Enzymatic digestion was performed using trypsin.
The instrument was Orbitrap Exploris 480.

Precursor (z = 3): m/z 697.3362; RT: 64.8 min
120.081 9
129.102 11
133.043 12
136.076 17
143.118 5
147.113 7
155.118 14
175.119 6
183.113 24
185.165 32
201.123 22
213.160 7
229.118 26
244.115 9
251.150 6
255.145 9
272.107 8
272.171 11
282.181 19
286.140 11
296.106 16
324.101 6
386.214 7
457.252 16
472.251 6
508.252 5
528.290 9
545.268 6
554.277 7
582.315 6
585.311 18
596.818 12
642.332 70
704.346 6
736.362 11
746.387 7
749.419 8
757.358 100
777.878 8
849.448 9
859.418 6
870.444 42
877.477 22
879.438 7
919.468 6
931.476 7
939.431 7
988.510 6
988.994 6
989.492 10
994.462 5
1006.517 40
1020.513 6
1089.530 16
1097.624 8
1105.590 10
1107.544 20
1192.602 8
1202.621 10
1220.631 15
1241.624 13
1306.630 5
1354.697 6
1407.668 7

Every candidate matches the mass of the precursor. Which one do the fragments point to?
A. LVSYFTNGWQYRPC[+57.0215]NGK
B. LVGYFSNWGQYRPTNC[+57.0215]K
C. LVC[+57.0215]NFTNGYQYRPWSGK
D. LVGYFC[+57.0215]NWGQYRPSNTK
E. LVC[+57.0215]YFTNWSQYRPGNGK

(E)
How many b and y ions match? 3 for A, 4 for B, 5 for C, 3 for D and 12 for E.

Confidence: almost certain, 99%
Ion assignments: 120.081 [imm(F)] | 129.102 [y1-18] | 133.043 [imm(C(cam))] | 136.076 [imm(Y)] | 147.113 [y1] | 185.165 [a2] | 213.160 [b2] | 472.251 [y5] | 704.346 [y12^2+] | 777.878 [y13^2+] | 859.418 [y14^2+] | 919.468 [y8] | 939.431 [y15^2+] | 988.510 [y9-18] | 989.492 [y9-17] | 1006.517 [y9] | 1192.602 [y10] | 1306.630 [y11] | 1407.668 [y12]